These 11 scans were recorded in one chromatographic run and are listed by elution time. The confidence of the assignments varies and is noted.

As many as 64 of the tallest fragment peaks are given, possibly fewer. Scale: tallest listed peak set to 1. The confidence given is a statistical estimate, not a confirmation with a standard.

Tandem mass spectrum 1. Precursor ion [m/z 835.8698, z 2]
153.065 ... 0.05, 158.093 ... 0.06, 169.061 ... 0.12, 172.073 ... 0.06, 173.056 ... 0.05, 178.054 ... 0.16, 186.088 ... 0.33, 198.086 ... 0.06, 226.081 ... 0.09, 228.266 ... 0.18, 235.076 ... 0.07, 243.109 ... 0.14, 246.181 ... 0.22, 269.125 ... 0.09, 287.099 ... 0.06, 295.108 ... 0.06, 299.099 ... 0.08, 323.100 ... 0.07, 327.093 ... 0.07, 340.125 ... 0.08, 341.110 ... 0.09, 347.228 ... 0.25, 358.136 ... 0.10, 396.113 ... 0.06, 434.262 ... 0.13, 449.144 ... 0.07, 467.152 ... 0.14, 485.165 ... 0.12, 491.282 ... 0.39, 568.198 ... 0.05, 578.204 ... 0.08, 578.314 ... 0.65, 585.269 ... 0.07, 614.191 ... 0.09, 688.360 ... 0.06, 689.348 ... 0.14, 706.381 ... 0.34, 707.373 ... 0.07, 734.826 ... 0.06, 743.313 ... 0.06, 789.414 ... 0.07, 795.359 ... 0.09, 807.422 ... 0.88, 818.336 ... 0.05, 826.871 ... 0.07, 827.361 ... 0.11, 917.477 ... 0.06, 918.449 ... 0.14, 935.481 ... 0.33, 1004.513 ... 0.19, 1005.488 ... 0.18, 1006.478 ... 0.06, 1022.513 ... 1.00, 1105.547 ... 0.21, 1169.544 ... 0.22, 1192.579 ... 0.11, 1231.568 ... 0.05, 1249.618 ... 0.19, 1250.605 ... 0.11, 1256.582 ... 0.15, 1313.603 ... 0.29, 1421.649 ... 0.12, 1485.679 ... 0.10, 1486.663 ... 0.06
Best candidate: ANGDGSM[Oxidation]SQTQSGSTVK
Match probability: 0.99
Mass error: +2.2 ppm
Intensity explained: 75%
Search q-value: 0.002
Termini: one end was not made by the enzyme
Order not fixed by the main ion series: A1-N2, V16-K17
Fragment ions: 246.181: y2, 347.228: y3, 434.262: y4, 491.282: y5, 578.314: y6, 706.381: y7, 807.422: y8, 935.481: y9, 1022.513: y10, 1169.544: y11, 1256.582: y12, 1313.603: y13, 186.088: b2, 243.109: b3, 358.136: b4, 688.360: y7-H2O, 689.348: y7-NH3, 789.414: y8-H2O, 917.477: y9-H2O, 918.449: y9-NH3, 1005.488: y10-NH3, 1105.547: y11-CH4SO, 1192.579: y12-CH4SO, 1421.649: y15-CH4SO, 169.061: b2-NH3, 226.081: b3-NH3, 340.125: b4-H2O, 341.110: b4-NH3, 485.165: b6-NH3, 158.093: a2, 826.871: prec-H2O++, 827.361: prec-NH3++, 172.073: int. NG, 173.056: int. GD, 235.076: int. SM[Oxidation], 287.099: int. NGD

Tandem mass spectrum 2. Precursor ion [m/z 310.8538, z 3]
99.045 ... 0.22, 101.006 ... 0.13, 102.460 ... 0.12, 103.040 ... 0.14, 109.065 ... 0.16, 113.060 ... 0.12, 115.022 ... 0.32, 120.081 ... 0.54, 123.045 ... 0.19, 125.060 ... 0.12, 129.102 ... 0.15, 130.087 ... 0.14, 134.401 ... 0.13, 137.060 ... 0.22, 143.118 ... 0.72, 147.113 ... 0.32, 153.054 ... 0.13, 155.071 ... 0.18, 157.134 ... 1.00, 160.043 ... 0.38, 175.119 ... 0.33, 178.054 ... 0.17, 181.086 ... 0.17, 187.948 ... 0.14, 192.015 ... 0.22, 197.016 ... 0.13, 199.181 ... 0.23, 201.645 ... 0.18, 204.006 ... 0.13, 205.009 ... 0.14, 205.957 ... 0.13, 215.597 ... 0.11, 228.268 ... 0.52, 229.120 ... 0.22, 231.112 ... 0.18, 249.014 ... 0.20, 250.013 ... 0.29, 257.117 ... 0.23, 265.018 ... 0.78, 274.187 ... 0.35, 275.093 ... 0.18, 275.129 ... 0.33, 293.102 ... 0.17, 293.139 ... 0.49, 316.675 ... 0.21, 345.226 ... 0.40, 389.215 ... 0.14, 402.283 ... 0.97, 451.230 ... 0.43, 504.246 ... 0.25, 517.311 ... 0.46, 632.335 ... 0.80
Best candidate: ALLDDVRK picked at isotope +1
Match probability: 0.95
Intensity explained: 28%
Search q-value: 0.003
Order not fixed by the main ion series: A1-L3, V6-R7
Fragment ions: 147.113: y1, 402.283: y3, 201.645: y3++, 517.311: y4, 632.335: y5, 316.675: y5++, 129.102: y1-H2O, 130.087: y1-NH3, 157.134: a2

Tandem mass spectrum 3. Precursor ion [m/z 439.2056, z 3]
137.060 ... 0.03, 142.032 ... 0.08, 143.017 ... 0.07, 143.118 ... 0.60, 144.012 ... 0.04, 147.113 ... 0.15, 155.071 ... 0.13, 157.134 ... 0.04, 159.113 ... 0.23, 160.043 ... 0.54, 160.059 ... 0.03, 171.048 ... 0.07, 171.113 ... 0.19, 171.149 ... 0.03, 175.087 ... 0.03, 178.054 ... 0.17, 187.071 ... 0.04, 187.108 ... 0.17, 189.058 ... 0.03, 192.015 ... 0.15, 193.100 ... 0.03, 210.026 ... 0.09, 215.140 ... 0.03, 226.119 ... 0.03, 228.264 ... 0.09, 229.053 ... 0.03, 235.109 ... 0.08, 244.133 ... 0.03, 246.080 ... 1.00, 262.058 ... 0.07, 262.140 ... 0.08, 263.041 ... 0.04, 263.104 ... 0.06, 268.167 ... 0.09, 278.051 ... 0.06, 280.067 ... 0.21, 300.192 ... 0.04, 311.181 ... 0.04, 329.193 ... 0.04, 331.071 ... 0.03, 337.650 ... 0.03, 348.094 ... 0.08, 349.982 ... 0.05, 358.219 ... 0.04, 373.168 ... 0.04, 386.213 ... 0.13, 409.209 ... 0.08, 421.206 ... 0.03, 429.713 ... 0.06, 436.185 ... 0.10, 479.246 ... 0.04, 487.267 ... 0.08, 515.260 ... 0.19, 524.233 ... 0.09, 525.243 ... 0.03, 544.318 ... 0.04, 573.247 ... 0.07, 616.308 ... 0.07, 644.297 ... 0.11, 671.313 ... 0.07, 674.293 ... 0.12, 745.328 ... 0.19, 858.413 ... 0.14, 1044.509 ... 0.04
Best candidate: RATGEEFDFDK picked at isotope +1
Match probability: 0.90
Intensity explained: 16%
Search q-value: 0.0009
Order not fixed by the main ion series: R1-T3
Fragment ions: 147.113: y1, 262.140: y2, 409.209: y3, 524.233: y4, 671.313: y5, 329.193: b3, 386.213: b4, 515.260: b5, 644.297: b6, 244.133: y2-H2O, 311.181: b3-H2O, 358.219: a4, 616.308: a6

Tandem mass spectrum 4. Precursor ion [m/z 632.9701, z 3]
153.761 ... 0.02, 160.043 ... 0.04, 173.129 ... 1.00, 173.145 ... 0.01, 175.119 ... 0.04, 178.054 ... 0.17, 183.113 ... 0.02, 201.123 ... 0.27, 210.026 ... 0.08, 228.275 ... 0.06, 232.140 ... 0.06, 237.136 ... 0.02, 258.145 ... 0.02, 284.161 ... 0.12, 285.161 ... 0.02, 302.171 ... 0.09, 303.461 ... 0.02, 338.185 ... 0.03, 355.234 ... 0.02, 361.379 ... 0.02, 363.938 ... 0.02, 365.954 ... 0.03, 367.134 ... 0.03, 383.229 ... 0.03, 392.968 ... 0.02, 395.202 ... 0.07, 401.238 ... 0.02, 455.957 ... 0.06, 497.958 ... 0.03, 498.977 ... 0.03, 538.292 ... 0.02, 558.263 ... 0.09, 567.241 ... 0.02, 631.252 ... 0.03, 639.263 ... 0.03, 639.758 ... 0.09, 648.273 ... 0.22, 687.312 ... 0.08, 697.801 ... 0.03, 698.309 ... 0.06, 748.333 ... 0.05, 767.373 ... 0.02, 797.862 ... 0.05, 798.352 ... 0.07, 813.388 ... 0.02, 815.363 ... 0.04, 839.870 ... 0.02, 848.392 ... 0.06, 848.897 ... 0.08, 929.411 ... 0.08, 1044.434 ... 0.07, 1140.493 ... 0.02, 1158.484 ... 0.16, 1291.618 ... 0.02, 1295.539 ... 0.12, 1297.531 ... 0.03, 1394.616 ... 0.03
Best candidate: SLTVTVHNDNQEYYGR picked at isotope +1
Match probability: 0.99
Intensity explained: 79%
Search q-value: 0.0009
Order not fixed by the main ion series: S1-L2
Fragment ions: 175.119: y1, 232.140: y2, 395.202: y3, 558.263: y4, 687.312: y5, 815.363: y6, 929.411: y7, 1044.434: y8, 1158.484: y9, 1295.539: y10, 648.273: y10++, 1394.616: y11, 697.801: y11++, 748.333: y12++, 797.862: y13++, 848.392: y14++, 201.123: b2, 302.171: b3, 401.238: b4, 798.352: y6-NH3, 639.263: y10-H2O++, 639.758: y10-NH3++, 839.870: y14-NH3++, 183.113: b2-H2O, 284.161: b3-H2O, 383.229: b4-H2O, 173.129: a2, 237.136: int. VH, 338.185: int. TVH, 367.134: int. HND, 698.309: y11++ iso1, 848.897: y14++ iso1

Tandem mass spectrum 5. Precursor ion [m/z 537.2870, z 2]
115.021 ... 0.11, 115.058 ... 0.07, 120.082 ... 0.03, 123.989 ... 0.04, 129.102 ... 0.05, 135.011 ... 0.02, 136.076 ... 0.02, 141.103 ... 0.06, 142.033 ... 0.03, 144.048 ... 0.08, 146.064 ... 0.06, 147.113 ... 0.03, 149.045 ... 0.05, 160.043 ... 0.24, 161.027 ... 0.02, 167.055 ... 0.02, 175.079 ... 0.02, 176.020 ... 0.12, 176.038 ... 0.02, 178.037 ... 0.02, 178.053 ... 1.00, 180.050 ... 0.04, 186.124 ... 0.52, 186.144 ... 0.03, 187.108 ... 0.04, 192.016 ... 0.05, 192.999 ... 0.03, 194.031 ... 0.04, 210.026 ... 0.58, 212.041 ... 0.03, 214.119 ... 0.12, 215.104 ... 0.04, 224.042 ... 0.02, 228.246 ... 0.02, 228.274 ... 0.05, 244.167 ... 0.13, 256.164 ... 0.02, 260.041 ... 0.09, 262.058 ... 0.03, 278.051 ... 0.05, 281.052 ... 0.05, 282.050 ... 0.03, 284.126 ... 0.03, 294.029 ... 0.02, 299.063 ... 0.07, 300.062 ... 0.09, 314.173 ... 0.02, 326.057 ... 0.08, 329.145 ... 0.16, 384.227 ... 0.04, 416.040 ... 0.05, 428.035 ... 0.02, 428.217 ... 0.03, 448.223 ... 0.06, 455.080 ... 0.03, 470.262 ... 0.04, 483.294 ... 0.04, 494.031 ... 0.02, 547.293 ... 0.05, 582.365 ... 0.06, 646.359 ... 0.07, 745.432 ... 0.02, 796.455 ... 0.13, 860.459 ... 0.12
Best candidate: [Carbamidomethyl]-GVDVVVGM[Oxidation]PK
Match probability: 0.70
Other contenders: other, 0.30
Fragment ions: 147.113: y1, 244.167: y2, 448.223: y4, 547.293: y5, 646.359: y6, 745.432: y7, 860.459: y8, 214.119: b2, 329.145: b3, 428.217: b4, 129.102: y1-H2O, 384.227: y4-CH4SO, 483.294: y5-CH4SO, 582.365: y6-CH4SO, 796.455: y8-CH4SO, 186.124: a2, 256.164: int. VVG, 314.173: int. VDV

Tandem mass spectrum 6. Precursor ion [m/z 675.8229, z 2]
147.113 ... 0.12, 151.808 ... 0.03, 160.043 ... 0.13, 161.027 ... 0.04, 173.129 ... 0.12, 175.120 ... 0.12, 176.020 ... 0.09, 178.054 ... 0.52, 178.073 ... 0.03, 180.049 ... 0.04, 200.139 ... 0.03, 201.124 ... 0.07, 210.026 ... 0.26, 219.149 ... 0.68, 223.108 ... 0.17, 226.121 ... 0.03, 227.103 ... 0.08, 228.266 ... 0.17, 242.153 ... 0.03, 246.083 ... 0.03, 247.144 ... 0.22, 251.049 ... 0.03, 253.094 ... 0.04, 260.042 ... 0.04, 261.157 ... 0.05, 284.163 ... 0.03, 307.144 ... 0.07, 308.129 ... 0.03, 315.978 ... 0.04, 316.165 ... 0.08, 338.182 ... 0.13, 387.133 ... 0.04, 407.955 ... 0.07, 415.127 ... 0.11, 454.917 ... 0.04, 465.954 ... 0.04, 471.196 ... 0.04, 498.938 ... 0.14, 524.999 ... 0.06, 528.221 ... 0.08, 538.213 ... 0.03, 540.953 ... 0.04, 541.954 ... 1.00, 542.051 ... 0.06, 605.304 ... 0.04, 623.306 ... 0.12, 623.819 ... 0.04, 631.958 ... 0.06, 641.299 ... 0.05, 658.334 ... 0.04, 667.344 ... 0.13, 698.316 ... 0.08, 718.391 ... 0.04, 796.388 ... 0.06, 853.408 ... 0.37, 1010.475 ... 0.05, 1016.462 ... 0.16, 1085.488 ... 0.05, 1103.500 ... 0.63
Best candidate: FVSYGETVEYR picked at isotope +1
Match probability: 0.99
Intensity explained: 36%
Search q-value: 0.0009
Order not fixed by the main ion series: F1-V2, T7-E9
Fragment ions: 175.120: y1, 338.182: y2, 667.344: y5, 796.388: y6, 853.408: y7, 1016.462: y8, 1103.500: y9, 247.144: b2, 1085.488: y9-H2O, 316.165: b3-H2O, 219.149: a2

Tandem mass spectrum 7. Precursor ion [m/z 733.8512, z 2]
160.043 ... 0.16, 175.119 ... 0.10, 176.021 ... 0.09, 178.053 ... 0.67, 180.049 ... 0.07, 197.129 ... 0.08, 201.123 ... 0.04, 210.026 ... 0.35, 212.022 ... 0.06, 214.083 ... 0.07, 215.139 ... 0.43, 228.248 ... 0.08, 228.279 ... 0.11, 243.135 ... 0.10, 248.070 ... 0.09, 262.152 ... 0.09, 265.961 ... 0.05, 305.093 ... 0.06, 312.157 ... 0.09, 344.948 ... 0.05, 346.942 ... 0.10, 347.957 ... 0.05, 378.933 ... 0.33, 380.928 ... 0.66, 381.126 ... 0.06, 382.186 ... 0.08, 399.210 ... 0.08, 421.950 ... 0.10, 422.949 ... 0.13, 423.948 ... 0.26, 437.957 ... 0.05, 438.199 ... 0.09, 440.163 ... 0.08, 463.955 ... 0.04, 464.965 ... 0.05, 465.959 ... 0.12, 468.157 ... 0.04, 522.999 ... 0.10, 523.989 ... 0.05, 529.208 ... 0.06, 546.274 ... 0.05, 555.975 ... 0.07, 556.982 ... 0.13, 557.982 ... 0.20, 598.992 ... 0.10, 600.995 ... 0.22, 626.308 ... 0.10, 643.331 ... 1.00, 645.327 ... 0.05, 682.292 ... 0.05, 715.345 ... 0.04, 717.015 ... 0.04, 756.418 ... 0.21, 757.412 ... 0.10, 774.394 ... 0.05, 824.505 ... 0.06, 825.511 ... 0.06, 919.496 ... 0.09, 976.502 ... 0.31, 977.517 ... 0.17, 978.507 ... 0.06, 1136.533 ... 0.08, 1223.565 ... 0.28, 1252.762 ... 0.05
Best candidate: EISC[Carbamidomethyl]GYIPFHSR picked at isotope +1
Match probability: 0.99
Intensity explained: 36%
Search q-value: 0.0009
Order not fixed by the main ion series: E1-I2, G5-Y6
Fragment ions: 175.119: y1, 262.152: y2, 399.210: y3, 546.274: y4, 643.331: y5, 756.418: y6, 976.502: y8, 1136.533: y9, 1223.565: y10, 243.135: b2, 382.186: y3-NH3, 626.308: y5-NH3, 312.157: b3-H2O, 529.208: b5-H2O, 215.139: a2, 305.093: int. SC[Carbamidomethyl]G, 381.126: int. C[Carbamidomethyl]GY, 468.157: int. SC[Carbamidomethyl]GY

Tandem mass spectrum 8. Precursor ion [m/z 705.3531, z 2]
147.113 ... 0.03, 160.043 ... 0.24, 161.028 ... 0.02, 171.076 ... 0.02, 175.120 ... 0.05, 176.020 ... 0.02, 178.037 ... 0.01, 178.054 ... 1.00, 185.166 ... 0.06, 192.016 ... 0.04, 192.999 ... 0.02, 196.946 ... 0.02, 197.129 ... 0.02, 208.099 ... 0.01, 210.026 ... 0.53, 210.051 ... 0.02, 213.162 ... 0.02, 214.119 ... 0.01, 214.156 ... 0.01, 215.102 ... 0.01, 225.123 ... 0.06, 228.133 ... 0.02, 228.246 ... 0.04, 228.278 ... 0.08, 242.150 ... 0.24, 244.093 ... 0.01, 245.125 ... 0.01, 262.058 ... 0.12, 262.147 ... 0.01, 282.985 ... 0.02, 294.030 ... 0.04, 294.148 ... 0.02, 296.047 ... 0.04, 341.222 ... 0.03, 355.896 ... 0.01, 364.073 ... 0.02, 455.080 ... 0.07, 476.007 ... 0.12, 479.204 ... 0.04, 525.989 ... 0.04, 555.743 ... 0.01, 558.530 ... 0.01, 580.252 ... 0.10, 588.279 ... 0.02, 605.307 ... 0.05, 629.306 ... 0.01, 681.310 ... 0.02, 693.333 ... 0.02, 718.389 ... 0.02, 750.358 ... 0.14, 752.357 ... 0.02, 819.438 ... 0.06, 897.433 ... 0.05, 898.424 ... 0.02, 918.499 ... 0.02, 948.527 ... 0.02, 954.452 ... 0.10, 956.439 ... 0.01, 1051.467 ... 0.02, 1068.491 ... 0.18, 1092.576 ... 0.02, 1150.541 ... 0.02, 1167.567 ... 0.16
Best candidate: LQVNGFGITGC[Carbamidomethyl]SR picked at isotope +1
Match probability: 0.99
Intensity explained: 29%
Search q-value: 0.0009
Order not fixed by the main ion series: L1-Q2, G10-C11
Fragment ions: 175.120: y1, 262.147: y2, 479.204: y4, 580.252: y5, 693.333: y6, 750.358: y7, 897.433: y8, 954.452: y9, 1068.491: y10, 1167.567: y11, 242.150: b2, 341.222: b3, 245.125: y2-NH3, 1051.467: y10-NH3, 1150.541: y11-NH3, 225.123: b2-NH3, 214.156: a2

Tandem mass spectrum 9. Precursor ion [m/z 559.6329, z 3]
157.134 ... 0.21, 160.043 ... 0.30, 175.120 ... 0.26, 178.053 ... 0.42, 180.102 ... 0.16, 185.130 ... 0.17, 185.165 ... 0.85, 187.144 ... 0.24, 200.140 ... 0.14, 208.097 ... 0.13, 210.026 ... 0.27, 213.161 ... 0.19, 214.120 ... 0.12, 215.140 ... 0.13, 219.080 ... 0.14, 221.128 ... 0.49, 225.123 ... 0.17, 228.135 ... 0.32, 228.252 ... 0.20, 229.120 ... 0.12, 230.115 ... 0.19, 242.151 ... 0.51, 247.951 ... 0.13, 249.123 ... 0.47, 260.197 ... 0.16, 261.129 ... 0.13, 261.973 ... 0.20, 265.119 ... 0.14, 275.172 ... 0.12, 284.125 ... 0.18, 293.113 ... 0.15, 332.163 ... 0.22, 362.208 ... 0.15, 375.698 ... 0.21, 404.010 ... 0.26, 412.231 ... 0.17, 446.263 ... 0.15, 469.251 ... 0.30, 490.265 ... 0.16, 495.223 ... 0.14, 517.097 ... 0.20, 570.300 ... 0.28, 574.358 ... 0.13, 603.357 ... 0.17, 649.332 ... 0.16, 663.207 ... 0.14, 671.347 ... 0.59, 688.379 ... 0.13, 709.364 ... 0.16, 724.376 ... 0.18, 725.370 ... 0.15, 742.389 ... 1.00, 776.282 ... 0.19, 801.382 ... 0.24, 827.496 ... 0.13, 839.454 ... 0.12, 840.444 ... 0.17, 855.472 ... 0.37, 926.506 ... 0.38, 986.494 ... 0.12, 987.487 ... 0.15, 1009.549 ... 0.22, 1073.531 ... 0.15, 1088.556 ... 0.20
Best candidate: IQTFIM[Oxidation]ALATTGHQK picked at isotope +1
Match probability: 0.99
Intensity explained: 37%
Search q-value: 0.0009
Order not fixed by the main ion series: I1-Q2, T3-F4, Q14-K15
Fragment ions: 275.172: y2, 412.231: y3, 469.251: y4, 570.300: y5, 671.347: y6, 742.389: y7, 855.472: y8, 926.506: y9, 1073.531: y10, 242.151: b2, 490.265: b4, 603.357: b5, 724.376: y7-H2O, 725.370: y7-NH3, 1009.549: y10-CH4SO, 709.364: y13-NH3++, 225.123: b2-NH3, 332.163: int. IM[Oxidation]A, 362.208: int. TFI

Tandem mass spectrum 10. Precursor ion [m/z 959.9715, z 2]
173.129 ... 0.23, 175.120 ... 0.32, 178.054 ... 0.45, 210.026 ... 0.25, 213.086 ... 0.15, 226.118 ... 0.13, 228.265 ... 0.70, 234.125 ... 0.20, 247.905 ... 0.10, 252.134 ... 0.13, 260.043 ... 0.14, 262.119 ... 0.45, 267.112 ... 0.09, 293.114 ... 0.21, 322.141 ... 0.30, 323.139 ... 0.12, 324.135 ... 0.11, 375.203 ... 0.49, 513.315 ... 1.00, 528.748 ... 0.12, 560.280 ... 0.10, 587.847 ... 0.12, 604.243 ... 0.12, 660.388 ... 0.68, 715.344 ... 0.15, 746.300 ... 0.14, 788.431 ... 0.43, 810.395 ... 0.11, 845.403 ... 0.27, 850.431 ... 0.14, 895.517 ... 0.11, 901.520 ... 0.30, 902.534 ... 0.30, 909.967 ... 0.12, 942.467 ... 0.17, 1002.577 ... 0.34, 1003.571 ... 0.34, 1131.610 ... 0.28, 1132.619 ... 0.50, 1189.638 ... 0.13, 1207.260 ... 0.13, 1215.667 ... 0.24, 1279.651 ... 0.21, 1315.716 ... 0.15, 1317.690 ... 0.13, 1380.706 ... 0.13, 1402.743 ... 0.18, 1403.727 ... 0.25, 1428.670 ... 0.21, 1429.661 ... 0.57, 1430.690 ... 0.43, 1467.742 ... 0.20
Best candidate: SAYESTM[Oxidation]ETLQFPQIR picked at isotope +2
Match probability: 0.90
Intensity explained: 35%
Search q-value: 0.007
Order not fixed by the main ion series: S1-Y3, E4-M7, P13-I15
Fragment ions: 175.120: y1, 513.315: y4, 660.388: y5, 788.431: y6, 901.520: y7, 1002.577: y8, 1131.610: y9, 322.141: b3, 1402.743: y12-CH4SO, 1003.571: y8 iso1, 1132.619: y9 iso1

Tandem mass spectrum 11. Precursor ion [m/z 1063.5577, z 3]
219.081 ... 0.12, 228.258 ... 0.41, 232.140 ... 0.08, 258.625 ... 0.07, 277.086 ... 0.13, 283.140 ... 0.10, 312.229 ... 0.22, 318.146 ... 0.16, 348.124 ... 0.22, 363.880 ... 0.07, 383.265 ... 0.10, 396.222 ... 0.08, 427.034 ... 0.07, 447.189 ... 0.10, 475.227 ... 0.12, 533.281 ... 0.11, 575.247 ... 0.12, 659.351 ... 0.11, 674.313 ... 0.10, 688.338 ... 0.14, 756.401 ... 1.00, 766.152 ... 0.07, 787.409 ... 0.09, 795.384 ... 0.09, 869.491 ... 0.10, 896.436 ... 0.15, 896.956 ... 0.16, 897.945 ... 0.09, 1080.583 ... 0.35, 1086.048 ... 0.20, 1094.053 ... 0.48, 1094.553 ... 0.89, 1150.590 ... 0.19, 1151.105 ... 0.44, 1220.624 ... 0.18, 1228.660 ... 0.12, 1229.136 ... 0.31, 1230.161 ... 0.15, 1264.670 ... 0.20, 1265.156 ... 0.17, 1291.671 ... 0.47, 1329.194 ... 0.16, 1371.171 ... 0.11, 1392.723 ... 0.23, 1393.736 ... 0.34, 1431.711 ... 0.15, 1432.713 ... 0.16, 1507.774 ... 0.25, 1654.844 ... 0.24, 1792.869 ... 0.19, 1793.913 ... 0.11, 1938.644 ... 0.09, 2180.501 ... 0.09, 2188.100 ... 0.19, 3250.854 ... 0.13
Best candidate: VLVAM[Oxidation]EAGVIPANLHFDTPNPNIPALNEGR picked at isotope +3
Match probability: 0.55
Other contenders: VLVAM[Oxidation]EAGVIPAN[Deamidated]LHFDTPNPNIPALNEGR picked at isotope +2, 0.40
Fragment ions for the leading candidate: 232.140: y2, 475.227: y4, 756.401: y7, 869.491: y8, 1080.583: y10, 1291.671: y12, 1392.723: y13, 1507.774: y14, 1654.844: y15, 896.436: y16++, 1094.053: y20++, 1150.590: y21++, 1228.660: y23++, 312.229: b3, 383.265: b4, 659.351: b6, 787.409: b8, 1793.913: b17, 688.338: y13-NH3++, 1264.670: b13-NH3, 219.081: int. AM[Oxidation], 277.086: int. M[Oxidation]E, 283.140: int. PAN, 318.146: int. VAM[Oxidation], 348.124: int. AM[Oxidation]E, 396.222: int. IPAN, 447.189: int. VAM[Oxidation]E, 533.281: int. PANLH, 1094.553: y20++ iso1, 1393.736: y13 iso1

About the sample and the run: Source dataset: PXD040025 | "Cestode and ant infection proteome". Organism: Temnothorax nylanderi. The protease here was trypsin. Fragment spectra were generated by HCD and measured on Q Exactive HF.